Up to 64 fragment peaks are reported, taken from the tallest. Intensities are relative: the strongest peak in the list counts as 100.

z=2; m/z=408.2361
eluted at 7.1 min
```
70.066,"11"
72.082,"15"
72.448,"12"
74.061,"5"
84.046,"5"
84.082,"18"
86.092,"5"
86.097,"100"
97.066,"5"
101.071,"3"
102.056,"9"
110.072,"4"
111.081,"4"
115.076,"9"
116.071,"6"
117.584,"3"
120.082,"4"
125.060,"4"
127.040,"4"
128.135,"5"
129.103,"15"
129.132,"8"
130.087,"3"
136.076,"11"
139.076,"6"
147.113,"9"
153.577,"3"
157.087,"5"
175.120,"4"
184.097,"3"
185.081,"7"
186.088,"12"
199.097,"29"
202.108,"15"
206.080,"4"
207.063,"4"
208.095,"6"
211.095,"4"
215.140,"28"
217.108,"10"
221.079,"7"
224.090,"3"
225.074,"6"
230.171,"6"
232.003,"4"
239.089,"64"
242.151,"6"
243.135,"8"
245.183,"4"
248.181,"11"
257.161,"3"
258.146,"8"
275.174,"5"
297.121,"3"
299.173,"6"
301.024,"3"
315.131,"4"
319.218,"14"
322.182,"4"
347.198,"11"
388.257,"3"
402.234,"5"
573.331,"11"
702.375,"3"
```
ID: LEGQLQK
Confidence: confident
Modified residues: none
Chemical formula: C35H62N10O12
Calculated monoisotopic mass: 814.4549 Da
Error: +3.4 ppm
Intensity explained: 39%
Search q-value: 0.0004
Source protein: Uncharacterized protein (NITMOv2_2413, A0A0K2GD02)
Protein positions: 39-45
Precursor neutral mass: 814.458 Da
Stretches of unproven order: G3-Q4
Peak identities: 84.046: imm(E-H2O); 84.082: imm(K-NH3); 86.097: imm(L/I); 101.071: imm(Q); 102.056: imm(E); 129.103: y1-H2O; 130.087: y1-NH3; 147.113: y1; 215.140: a2; 243.135: b2; 257.161: y2-H2O; 258.146: y2-NH3; 275.174: y2; 297.121: int EGQ-H2O; 299.173: int GQL; 315.131: int EGQ; 388.257: y3; 573.331: y5; 702.375: y6

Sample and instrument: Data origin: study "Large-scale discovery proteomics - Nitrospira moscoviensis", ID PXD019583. Organism of origin: Nitrospira moscoviensis. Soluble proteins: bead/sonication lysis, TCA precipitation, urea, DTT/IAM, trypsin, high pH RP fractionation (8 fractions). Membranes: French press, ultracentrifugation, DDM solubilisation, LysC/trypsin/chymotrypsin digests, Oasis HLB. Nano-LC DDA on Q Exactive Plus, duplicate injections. Sample conditions: strain: M-1; genome: NZ_CP011801.1; material: cells; medium: NOB mineral salts medium with nitrite; setting: membrane bioreactor, steady state; extract: membrane protein fraction (DDM solubilised). Digestion of the proteins employed trypsin.